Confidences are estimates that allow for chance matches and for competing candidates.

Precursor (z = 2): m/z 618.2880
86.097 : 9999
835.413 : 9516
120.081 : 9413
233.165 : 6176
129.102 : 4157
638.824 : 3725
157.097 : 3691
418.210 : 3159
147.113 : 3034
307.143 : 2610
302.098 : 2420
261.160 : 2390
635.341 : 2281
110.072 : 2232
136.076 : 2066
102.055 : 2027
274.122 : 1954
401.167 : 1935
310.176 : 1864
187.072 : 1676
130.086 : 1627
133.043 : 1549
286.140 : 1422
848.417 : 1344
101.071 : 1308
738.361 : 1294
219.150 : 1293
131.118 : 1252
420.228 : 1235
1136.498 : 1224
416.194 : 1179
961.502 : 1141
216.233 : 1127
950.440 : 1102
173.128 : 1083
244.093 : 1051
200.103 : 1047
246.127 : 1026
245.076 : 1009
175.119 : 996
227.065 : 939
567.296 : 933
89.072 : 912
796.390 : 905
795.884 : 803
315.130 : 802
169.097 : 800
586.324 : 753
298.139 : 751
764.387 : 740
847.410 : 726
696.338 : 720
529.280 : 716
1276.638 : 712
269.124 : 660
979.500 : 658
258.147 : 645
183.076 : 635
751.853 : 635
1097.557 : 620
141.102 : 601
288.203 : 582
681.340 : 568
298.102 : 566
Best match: VGEDPGNFIC(cam)K (99%)
Formula: C53H82N14O18S
Calculated mass: 1234.5652 Da
Explained intensity: 69%
Bonds covered: 10 of 10
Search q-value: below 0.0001
Neutral mass: 1234.561 Da
Order taken from the database: none
Peaks accounted for:
y1	147.113
y2	307.143
y3	420.228
y4	567.296
y5	681.340
y6	738.361
y7	835.413
y7++	418.210
y8	950.440
y10	1136.498
b2	157.097
b3	286.140
b4	401.167
y1-NH3	130.086
a2	129.102
a3	258.147
internal-GE	187.072
internal-ED-H2O	227.065
internal-FI-CO	233.165
internal-ED	245.076
internal-IC(cam)-CO	246.127
internal-FI	261.160
internal-PGN	269.124
internal-IC(cam)	274.122
internal-GED	302.098
internal-PGNF	416.194
internal-PGNFI	529.280
Imm-L/I	86.097
Imm-E	102.055
Imm-F	120.081
Imm-C(cam)	133.043

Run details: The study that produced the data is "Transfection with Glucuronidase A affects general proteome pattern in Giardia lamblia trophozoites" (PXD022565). Sample: Giardia duodenalis assemblage B. Sample conditions: strain: WBC6; material: trophozoites; genotype: wild type (untransfected); medium: modified TYI-S-33. Enzymatic digestion was performed using trypsin. The spectra come from Q Exactive HF, and fragmentation was by HCD.